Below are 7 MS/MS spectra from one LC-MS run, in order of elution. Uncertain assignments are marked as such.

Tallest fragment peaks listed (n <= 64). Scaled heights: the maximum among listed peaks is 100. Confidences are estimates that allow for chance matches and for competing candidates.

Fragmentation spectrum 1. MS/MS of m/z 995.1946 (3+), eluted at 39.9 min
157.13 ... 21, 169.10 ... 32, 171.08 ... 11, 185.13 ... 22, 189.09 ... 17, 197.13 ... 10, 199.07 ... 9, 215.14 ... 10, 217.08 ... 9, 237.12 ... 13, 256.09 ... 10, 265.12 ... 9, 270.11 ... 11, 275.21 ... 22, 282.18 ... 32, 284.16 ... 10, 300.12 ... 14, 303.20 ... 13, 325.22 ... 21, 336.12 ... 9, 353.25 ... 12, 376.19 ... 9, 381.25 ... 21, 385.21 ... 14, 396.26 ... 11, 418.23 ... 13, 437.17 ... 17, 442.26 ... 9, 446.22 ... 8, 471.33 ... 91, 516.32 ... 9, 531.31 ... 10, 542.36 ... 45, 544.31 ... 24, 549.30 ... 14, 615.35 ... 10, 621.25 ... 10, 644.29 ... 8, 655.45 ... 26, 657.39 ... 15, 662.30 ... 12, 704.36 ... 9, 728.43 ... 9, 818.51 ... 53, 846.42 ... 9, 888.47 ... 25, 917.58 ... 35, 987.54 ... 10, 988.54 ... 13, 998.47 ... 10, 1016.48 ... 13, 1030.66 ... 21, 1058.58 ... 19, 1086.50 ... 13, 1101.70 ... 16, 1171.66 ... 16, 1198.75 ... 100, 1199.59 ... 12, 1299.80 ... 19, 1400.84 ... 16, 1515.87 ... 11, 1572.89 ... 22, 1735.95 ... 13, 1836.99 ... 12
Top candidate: LAN[+0.9840]TTSSGISTITYGDTTPALVYIAPVKK
Confidence in the match: strong, 90%
Precursor error: -6.1 ppm
Bonds covered: 17 of 28
Source protein: Hypothetical lipoprotein (Fjoh_0405, A5FMX3)
Protein positions: 164-192
Labelled peaks:
157.13 ... 21 [a_2], 169.10 ... 32 [internal PA], 171.08 ... 11 [internal TS-18], 185.13 ... 22 [b_2], 189.09 ... 17 [internal TS], 197.13 ... 10 [internal PV], 199.07 ... 9 [internal N[+0.9840]T-18], 215.14 ... 10 [internal TI], 217.08 ... 9 [internal N[+0.9840]T], 237.12 ... 13 [internal TY-28], 256.09 ... 10 [?], 265.12 ... 9 [internal TY], 270.11 ... 11 [?], 275.21 ... 22 [y_2], 282.18 ... 32 [internal PAL], 284.16 ... 10 [?], 300.12 ... 14 [?], 303.20 ... 13 [?], 325.22 ... 21 [internal PVK], 336.12 ... 9 [internal YGD], 353.25 ... 12 [?], 376.19 ... 9 [?], 381.25 ... 21 [internal PALV], 385.21 ... 14 [?], 396.26 ... 11 [internal APVK], 418.23 ... 13 [?], 437.17 ... 17 [internal TYGD], 442.26 ... 9 [?], 446.22 ... 8 [?], 471.33 ... 91 [y_4], 516.32 ... 9 [?], 531.31 ... 10 [?], 542.36 ... 45 [y_5], 544.31 ... 24 [internal PALVY], 549.30 ... 14 [?], 615.35 ... 10 [?], 621.25 ... 10 [?], 644.29 ... 8 [?], 655.45 ... 26 [y_6], 657.39 ... 15 [internal PALVYI], 662.30 ... 12 [?], 704.36 ... 9 [?], 728.43 ... 9 [?], 818.51 ... 53 [y_7], 846.42 ... 9 [b_9], 888.47 ... 25 [?], 917.58 ... 35 [y_8], 987.54 ... 10 [?], 988.54 ... 13 [?], 998.47 ... 10 [?], 1016.48 ... 13 [b_11-18], 1030.66 ... 21 [y_9], 1058.58 ... 19 [?], 1086.50 ... 13 [?], 1101.70 ... 16 [y_10], 1171.66 ... 16 [?], 1198.75 ... 100 [y_11], 1199.59 ... 12 [?], 1299.80 ... 19 [y_12], 1400.84 ... 16 [y_13], 1515.87 ... 11 [y_14], 1572.89 ... 22 [y_15], 1735.95 ... 13 [y_16], 1836.99 ... 12 [y_17]

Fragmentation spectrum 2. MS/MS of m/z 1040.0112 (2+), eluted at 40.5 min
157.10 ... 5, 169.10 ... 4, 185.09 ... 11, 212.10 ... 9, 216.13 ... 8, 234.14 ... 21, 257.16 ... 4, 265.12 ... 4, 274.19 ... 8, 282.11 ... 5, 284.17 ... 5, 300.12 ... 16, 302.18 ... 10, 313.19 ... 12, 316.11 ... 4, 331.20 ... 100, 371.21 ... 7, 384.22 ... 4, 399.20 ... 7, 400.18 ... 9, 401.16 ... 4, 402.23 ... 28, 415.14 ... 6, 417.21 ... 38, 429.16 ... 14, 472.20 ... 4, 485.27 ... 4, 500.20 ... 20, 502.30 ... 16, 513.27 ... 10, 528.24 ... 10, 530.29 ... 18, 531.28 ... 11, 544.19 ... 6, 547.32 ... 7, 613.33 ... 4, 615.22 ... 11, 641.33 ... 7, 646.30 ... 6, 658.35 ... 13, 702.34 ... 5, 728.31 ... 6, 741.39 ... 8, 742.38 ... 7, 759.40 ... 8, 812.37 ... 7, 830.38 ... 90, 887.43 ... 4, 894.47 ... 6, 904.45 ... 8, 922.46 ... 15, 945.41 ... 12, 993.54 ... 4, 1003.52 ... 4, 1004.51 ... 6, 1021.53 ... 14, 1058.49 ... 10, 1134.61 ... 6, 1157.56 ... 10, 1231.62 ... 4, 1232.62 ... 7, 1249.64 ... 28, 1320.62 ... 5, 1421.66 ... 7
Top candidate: [+26.0157]-KFDIQTYVLDPSDEAPSK
Confidence in the match: strong, 90%
Precursor error: -6.2 ppm
Bonds covered: 14 of 17
Source protein: N5-carboxyaminoimidazole ribonucleotide synthase (purK, A5FMW2)
Protein positions: 28-45
Labelled peaks:
157.10 ... 5 [internal PS-28], 169.10 ... 4 [internal AP], 185.09 ... 11 [internal PS], 212.10 ... 9 [?], 216.13 ... 8 [y_2-18], 234.14 ... 21 [y_2], 257.16 ... 4 [?], 265.12 ... 4 [internal TY], 274.19 ... 8 [a_2], 282.11 ... 5 [internal DPS-18], 284.17 ... 5 [b_2-18], 300.12 ... 16 [internal DPS], 302.18 ... 10 [b_2], 313.19 ... 12 [y_3-18], 316.11 ... 4 [internal DEA], 331.20 ... 100 [y_3], 371.21 ... 7 [?], 384.22 ... 4 [y_4-18], 399.20 ... 7 [b_3-18], 400.18 ... 9 [b_3-17], 401.16 ... 4 [?], 402.23 ... 28 [y_4], 415.14 ... 6 [internal DPSD], 417.21 ... 38 [b_3], 429.16 ... 14 [internal PSDE], 472.20 ... 4 [?], 485.27 ... 4 [?], 500.20 ... 20 [internal PSDEA], 502.30 ... 16 [a_4], 513.27 ... 10 [b_4-17], 528.24 ... 10 [?], 530.29 ... 18 [b_4], 531.28 ... 11 [y_5], 544.19 ... 6 [?], 547.32 ... 7 [?], 613.33 ... 4 [?], 615.22 ... 11 [?], 641.33 ... 7 [b_5-17], 646.30 ... 6 [y_6], 658.35 ... 13 [b_5], 702.34 ... 5 [y_13-18^2], 728.31 ... 6 [?], 741.39 ... 8 [b_6-18], 742.38 ... 7 [?], 759.40 ... 8 [b_6], 812.37 ... 7 [y_8-18], 830.38 ... 90 [y_8], 887.43 ... 4 [?], 894.47 ... 6 [a_7], 904.45 ... 8 [b_7-18], 922.46 ... 15 [b_7], 945.41 ... 12 [y_9], 993.54 ... 4 [a_8], 1003.52 ... 4 [b_8-18], 1004.51 ... 6 [?], 1021.53 ... 14 [b_8], 1058.49 ... 10 [y_10], 1134.61 ... 6 [b_9], 1157.56 ... 10 [y_11], 1231.62 ... 4 [b_10-18], 1232.62 ... 7 [b_10-17], 1249.64 ... 28 [b_10], 1320.62 ... 5 [y_12], 1421.66 ... 7 [y_13]

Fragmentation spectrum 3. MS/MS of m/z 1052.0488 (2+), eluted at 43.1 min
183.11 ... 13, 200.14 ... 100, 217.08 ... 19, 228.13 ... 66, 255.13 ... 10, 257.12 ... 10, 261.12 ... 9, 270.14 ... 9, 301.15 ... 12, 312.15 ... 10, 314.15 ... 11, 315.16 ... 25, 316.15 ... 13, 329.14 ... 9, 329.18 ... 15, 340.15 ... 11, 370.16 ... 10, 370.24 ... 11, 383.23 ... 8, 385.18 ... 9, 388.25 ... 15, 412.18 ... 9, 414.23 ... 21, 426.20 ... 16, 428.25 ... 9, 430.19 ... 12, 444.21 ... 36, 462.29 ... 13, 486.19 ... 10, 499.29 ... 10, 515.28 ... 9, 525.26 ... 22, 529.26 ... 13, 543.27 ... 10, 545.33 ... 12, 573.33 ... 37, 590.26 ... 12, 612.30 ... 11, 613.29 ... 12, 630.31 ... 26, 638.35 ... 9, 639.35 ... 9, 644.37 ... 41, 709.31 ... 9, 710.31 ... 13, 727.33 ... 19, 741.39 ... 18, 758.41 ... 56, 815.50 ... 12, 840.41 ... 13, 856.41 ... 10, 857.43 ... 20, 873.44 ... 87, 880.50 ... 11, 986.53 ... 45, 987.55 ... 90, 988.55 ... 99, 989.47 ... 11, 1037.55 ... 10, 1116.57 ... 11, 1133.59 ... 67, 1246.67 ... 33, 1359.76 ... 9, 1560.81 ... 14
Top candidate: NITDVSNLIFIN[+0.9840]NAGQQIK
Confidence in the match: strong, 95%
Precursor error: -8.4 ppm
Bonds covered: 14 of 18
Source protein: Acriflavin resistance protein (Fjoh_1268, A5FKH7)
Protein positions: 772-790
Labelled peaks:
183.11 ... 13 [?], 200.14 ... 100 [a_2], 217.08 ... 19 [internal TD], 228.13 ... 66 [b_2], 255.13 ... 10 [?], 257.12 ... 10 [internal QQ], 261.12 ... 9 [?], 270.14 ... 9 [?], 301.15 ... 12 [internal VSN], 312.15 ... 10 [b_3-17], 314.15 ... 11 [internal GQQ], 315.16 ... 25 [internal SNL], 316.15 ... 13 [internal TDV], 329.14 ... 9 [?], 329.18 ... 15 [b_3], 340.15 ... 11 [?], 370.16 ... 10 [?], 370.24 ... 11 [y_3-18], 383.23 ... 8 [?], 385.18 ... 9 [internal AGQQ], 388.25 ... 15 [y_3], 412.18 ... 9 [?], 414.23 ... 21 [internal VSNL], 426.20 ... 16 [b_4-18], 428.25 ... 9 [internal SNLI], 430.19 ... 12 [?], 444.21 ... 36 [b_4], 462.29 ... 13 [?], 486.19 ... 10 [?], 499.29 ... 10 [y_4-17], 515.28 ... 9 [a_5], 525.26 ... 22 [b_5-18], 529.26 ... 13 [?], 543.27 ... 10 [b_5], 545.33 ... 12 [?], 573.33 ... 37 [y_5], 590.26 ... 12 [?], 612.30 ... 11 [b_6-18], 613.29 ... 12 [b_6-17], 630.31 ... 26 [b_6], 638.35 ... 9 [?], 639.35 ... 9 [?], 644.37 ... 41 [y_6], 709.31 ... 9 [?], 710.31 ... 13 [?], 727.33 ... 19 [?], 741.39 ... 18 [y_7-17], 758.41 ... 56 [y_7], 815.50 ... 12 [?], 840.41 ... 13 [b_8-17], 856.41 ... 10 [y_8-17], 857.43 ... 20 [b_8], 873.44 ... 87 [y_8], 880.50 ... 11 [?], 986.53 ... 45 [y_9], 987.55 ... 90 [?], 988.55 ... 99 [?], 989.47 ... 11 [?], 1037.55 ... 10 [?], 1116.57 ... 11 [y_10-17], 1133.59 ... 67 [y_10], 1246.67 ... 33 [y_11], 1359.76 ... 9 [y_12], 1560.81 ... 14 [?]

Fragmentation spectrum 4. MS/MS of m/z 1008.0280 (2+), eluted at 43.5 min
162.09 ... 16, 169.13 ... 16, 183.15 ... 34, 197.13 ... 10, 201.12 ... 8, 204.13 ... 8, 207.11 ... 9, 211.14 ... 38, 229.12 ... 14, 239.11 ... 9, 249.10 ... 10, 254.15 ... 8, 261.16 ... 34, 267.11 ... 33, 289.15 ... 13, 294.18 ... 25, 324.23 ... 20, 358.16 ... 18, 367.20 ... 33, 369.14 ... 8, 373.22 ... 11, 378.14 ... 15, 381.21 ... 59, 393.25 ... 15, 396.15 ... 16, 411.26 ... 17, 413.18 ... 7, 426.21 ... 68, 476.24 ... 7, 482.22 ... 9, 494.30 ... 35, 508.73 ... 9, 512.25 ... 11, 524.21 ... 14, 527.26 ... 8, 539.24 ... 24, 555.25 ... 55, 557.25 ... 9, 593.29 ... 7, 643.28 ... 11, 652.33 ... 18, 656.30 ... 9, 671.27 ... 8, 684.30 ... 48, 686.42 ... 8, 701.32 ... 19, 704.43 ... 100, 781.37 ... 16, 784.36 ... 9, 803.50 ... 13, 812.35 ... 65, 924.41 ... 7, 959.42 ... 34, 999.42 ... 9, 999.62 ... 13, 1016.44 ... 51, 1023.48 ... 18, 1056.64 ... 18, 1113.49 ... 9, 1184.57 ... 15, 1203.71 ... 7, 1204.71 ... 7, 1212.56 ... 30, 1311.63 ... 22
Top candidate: [+26.0157]-VYHEEQFGPVVPIISFK
Confidence in the match: strong, 85%
Alternative assignments: other (very weak, 15%)
Precursor error: -7.4 ppm
Bonds covered: 13 of 16
Source protein: Aldehyde dehydrogenase (Fjoh_4869, A5FA99)
Protein positions: 397-413
Labelled peaks:
162.09 ... 16 [?], 169.13 ... 16 [internal PV-28], 183.15 ... 34 [internal PI-28], 197.13 ... 10 [internal PV], 201.12 ... 8 [internal IS], 204.13 ... 8 [?], 207.11 ... 9 [?], 211.14 ... 38 [internal PI], 229.12 ... 14 [?], 239.11 ... 9 [internal HE-28], 249.10 ... 10 [internal HE-18], 254.15 ... 8 [internal GPV], 261.16 ... 34 [a_2], 267.11 ... 33 [internal HE], 289.15 ... 13 [b_2], 294.18 ... 25 [y_2], 324.23 ... 20 [internal PII], 358.16 ... 18 [?], 367.20 ... 33 [?], 369.14 ... 8 [?], 373.22 ... 11 [?], 378.14 ... 15 [internal HEE-18], 381.21 ... 59 [y_3], 393.25 ... 15 [internal PVVP], 396.15 ... 16 [internal HEE], 411.26 ... 17 [internal PIIS], 413.18 ... 7 [?], 426.21 ... 68 [b_3], 476.24 ... 7 [?], 482.22 ... 9 [?], 494.30 ... 35 [y_4], 508.73 ... 9 [b_8^2], 512.25 ... 11 [?], 524.21 ... 14 [internal HEEQ], 527.26 ... 8 [a_4], 539.24 ... 24 [?], 555.25 ... 55 [b_4], 557.25 ... 9 [b_9^2], 593.29 ... 7 [?], 643.28 ... 11 [?], 652.33 ... 18 [?], 656.30 ... 9 [a_5], 671.27 ... 8 [?], 684.30 ... 48 [b_5], 686.42 ... 8 [y_6-18], 701.32 ... 19 [?], 704.43 ... 100 [y_6], 781.37 ... 16 [?], 784.36 ... 9 [a_6], 803.50 ... 13 [y_7], 812.35 ... 65 [b_6], 924.41 ... 7 [?], 959.42 ... 34 [b_7], 999.42 ... 9 [b_8-17], 999.62 ... 13 [y_9], 1016.44 ... 51 [b_8], 1023.48 ... 18 [?], 1056.64 ... 18 [y_10], 1113.49 ... 9 [b_9], 1184.57 ... 15 [a_10], 1203.71 ... 7 [y_11], 1204.71 ... 7 [y_11 isotope], 1212.56 ... 30 [b_10], 1311.63 ... 22 [b_11]

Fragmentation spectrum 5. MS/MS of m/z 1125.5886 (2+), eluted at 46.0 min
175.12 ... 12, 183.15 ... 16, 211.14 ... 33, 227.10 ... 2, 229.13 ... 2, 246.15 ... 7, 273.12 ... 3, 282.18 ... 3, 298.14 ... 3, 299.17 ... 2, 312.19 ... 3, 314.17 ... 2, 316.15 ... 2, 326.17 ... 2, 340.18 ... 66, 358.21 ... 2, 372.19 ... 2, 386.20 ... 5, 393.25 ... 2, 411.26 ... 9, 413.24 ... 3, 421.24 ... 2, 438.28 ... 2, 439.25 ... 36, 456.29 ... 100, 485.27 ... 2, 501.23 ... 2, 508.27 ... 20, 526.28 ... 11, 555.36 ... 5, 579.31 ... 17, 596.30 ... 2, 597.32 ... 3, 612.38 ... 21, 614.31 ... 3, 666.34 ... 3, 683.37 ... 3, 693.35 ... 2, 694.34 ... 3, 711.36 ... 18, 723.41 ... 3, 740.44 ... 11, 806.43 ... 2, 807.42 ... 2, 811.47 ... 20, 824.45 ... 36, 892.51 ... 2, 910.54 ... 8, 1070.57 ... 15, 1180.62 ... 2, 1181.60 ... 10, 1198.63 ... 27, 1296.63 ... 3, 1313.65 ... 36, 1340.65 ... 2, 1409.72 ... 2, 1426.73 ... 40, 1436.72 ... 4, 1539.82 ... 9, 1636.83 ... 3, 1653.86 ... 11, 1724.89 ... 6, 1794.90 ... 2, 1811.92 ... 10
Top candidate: [+26.0157]-LAEVSANIIDQC[+57.0215]VAQGVPLAR
Confidence in the match: moderate, 80%
Alternative assignments: other (very weak, 20%)
Labelled peaks:
175.12 ... 12 [y_1], 183.15 ... 16 [a_2], 211.14 ... 33 [b_2], 227.10 ... 2 [?], 229.13 ... 2 [y_2-17], 246.15 ... 7 [y_2], 273.12 ... 3 [internal SAN], 282.18 ... 3 [internal PLA], 298.14 ... 3 [internal EVS-18], 299.17 ... 2 [internal ANI], 312.19 ... 3 [a_3], 314.17 ... 2 [?], 316.15 ... 2 [internal EVS], 326.17 ... 2 [?], 340.18 ... 66 [b_3], 358.21 ... 2 [?], 372.19 ... 2 [internal VSAN], 386.20 ... 5 [internal SANI], 393.25 ... 2 [?], 411.26 ... 9 [a_4], 413.24 ... 3 [?], 421.24 ... 2 [b_4-18], 438.28 ... 2 [y_4-18], 439.25 ... 36 [b_4], 456.29 ... 100 [y_4], 485.27 ... 2 [?], 501.23 ... 2 [?], 508.27 ... 20 [b_5-18], 526.28 ... 11 [b_5], 555.36 ... 5 [y_5], 579.31 ... 17 [b_6-18], 596.30 ... 2 [?], 597.32 ... 3 [b_6], 612.38 ... 21 [y_6], 614.31 ... 3 [?], 666.34 ... 3 [?], 683.37 ... 3 [a_7], 693.35 ... 2 [b_7-18], 694.34 ... 3 [b_7-17], 711.36 ... 18 [b_7], 723.41 ... 3 [y_7-17], 740.44 ... 11 [y_7], 806.43 ... 2 [b_8-18], 807.42 ... 2 [b_8-17], 811.47 ... 20 [y_8], 824.45 ... 36 [b_8], 892.51 ... 2 [?], 910.54 ... 8 [y_9], 1070.57 ... 15 [y_10], 1180.62 ... 2 [b_11], 1181.60 ... 10 [y_11-17], 1198.63 ... 27 [y_11], 1296.63 ... 3 [y_12-17], 1313.65 ... 36 [y_12], 1340.65 ... 2 [b_12], 1409.72 ... 2 [y_13-17], 1426.73 ... 40 [y_13], 1436.72 ... 4 [?], 1539.82 ... 9 [y_14], 1636.83 ... 3 [y_15-17], 1653.86 ... 11 [y_15], 1724.89 ... 6 [y_16], 1794.90 ... 2 [b_17], 1811.92 ... 10 [y_17]

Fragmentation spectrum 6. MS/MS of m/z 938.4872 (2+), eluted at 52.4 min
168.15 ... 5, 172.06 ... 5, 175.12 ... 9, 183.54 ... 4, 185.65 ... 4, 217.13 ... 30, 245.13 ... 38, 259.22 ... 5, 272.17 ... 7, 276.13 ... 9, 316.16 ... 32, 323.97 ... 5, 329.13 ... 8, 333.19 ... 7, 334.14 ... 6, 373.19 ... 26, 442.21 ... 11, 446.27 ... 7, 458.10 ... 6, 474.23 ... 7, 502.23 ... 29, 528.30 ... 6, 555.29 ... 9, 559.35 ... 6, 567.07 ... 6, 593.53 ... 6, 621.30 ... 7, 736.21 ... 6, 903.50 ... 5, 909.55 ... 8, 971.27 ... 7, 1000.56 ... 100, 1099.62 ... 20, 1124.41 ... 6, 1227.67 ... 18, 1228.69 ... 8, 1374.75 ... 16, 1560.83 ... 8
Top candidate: [+26.0157]-FAAGEFQVPC[+57.0215]ALIIGTR
Confidence in the match: strong, 90%
Precursor error: -6.1 ppm
Bonds covered: 11 of 16
Source protein: 2,3,4,5-tetrahydropyridine-2,6-dicarboxylate N-succinyltransferase (Fjoh_2524, A5FGW7)
Protein positions: 234-250
Labelled peaks:
168.15 ... 5 [?], 172.06 ... 5 [?], 175.12 ... 9 [y_1], 183.54 ... 4 [?], 185.65 ... 4 [?], 217.13 ... 30 [a_2], 245.13 ... 38 [b_2], 259.22 ... 5 [?], 272.17 ... 7 [?], 276.13 ... 9 [internal FQ], 316.16 ... 32 [b_3], 323.97 ... 5 [?], 329.13 ... 8 [internal PC[+57.0215]A], 333.19 ... 7 [y_3], 334.14 ... 6 [internal GEF], 373.19 ... 26 [b_4], 442.21 ... 11 [internal PC[+57.0215]AL], 446.27 ... 7 [y_4], 458.10 ... 6 [?], 474.23 ... 7 [a_5], 502.23 ... 29 [b_5], 528.30 ... 6 [?], 555.29 ... 9 [internal PC[+57.0215]ALI], 559.35 ... 6 [y_5], 567.07 ... 6 [?], 593.53 ... 6 [?], 621.30 ... 7 [?], 736.21 ... 6 [?], 903.50 ... 5 [y_8], 909.55 ... 8 [?], 971.27 ... 7 [?], 1000.56 ... 100 [y_9], 1099.62 ... 20 [y_10], 1124.41 ... 6 [?], 1227.67 ... 18 [?], 1228.69 ... 8 [?], 1374.75 ... 16 [y_12], 1560.83 ... 8 [y_14]

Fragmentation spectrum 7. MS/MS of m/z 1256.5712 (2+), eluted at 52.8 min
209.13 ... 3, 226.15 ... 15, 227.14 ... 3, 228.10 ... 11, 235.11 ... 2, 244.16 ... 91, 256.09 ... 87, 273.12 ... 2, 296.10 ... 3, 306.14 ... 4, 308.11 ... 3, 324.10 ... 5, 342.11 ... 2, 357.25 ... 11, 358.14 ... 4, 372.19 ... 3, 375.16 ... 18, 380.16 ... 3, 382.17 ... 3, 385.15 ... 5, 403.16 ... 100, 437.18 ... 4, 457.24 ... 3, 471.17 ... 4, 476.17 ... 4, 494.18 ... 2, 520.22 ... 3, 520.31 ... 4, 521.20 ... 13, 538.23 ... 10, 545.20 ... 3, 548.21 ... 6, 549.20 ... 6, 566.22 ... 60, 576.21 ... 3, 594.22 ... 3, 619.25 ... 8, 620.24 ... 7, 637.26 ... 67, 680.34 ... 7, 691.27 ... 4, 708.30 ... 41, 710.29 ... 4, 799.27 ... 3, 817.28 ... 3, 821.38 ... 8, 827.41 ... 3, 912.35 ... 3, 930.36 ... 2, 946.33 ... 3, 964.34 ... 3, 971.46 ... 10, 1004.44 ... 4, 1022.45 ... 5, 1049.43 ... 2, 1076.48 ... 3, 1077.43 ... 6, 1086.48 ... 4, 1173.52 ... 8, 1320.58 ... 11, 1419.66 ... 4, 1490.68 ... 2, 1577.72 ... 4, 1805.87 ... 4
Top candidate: [+26.0157]-DNFYAALNSAVFSDGSFC[+57.0215]YIPK
Confidence in the match: strong, 90%
Precursor error: -5.5 ppm
Bonds covered: 18 of 21
Source protein: FeS assembly protein SufB (Fjoh_1184, A5FKQ8)
Protein positions: 179-200
Labelled peaks:
209.13 ... 3 [?], 226.15 ... 15 [y_2-18], 227.14 ... 3 [y_2-17], 228.10 ... 11 [a_2], 235.11 ... 2 [internal YA], 244.16 ... 91 [y_2], 256.09 ... 87 [b_2], 273.12 ... 2 [internal NSA], 296.10 ... 3 [internal C[+57.0215]Y-28], 306.14 ... 4 [internal YAA], 308.11 ... 3 [internal FC[+57.0215]], 324.10 ... 5 [internal C[+57.0215]Y], 342.11 ... 2 [?], 357.25 ... 11 [y_3], 358.14 ... 4 [?], 372.19 ... 3 [internal NSAV], 375.16 ... 18 [a_3], 380.16 ... 3 [?], 382.17 ... 3 [internal FYA], 385.15 ... 5 [b_3-18], 403.16 ... 100 [b_3], 437.18 ... 4 [internal C[+57.0215]YI], 457.24 ... 3 [?], 471.17 ... 4 [internal FC[+57.0215]Y], 476.17 ... 4 [?], 494.18 ... 2 [?], 520.22 ... 3 [?], 520.31 ... 4 [y_4], 521.20 ... 13 [?], 538.23 ... 10 [a_4], 545.20 ... 3 [?], 548.21 ... 6 [b_4-18], 549.20 ... 6 [b_4-17], 566.22 ... 60 [b_4], 576.21 ... 3 [?], 594.22 ... 3 [?], 619.25 ... 8 [b_5-18], 620.24 ... 7 [b_5-17], 637.26 ... 67 [b_5], 680.34 ... 7 [y_5], 691.27 ... 4 [b_6-17], 708.30 ... 41 [b_6], 710.29 ... 4 [?], 799.27 ... 3 [?], 817.28 ... 3 [?], 821.38 ... 8 [b_7], 827.41 ... 3 [y_6], 912.35 ... 3 [?], 930.36 ... 2 [?], 946.33 ... 3 [?], 964.34 ... 3 [?], 971.46 ... 10 [y_8], 1004.44 ... 4 [b_9-18], 1022.45 ... 5 [b_9], 1049.43 ... 2 [?], 1076.48 ... 3 [?], 1077.43 ... 6 [?], 1086.48 ... 4 [y_9], 1173.52 ... 8 [y_10], 1320.58 ... 11 [y_11], 1419.66 ... 4 [y_12], 1490.68 ... 2 [y_13], 1577.72 ... 4 [y_14], 1805.87 ... 4 [?]

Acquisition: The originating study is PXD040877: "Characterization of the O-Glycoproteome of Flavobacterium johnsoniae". Biological source: Flavobacterium johnsoniae UW101. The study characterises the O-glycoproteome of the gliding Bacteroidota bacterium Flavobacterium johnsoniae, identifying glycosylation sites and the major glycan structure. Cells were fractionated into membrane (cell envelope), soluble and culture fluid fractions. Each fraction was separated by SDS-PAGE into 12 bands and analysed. Sample conditions: strain: UW101; material: soluble fraction; extract: SDS-PAGE gel bands, trypsin digest. The proteins underwent trypsin digestion. Instrument = Orbitrap Fusion Lumos.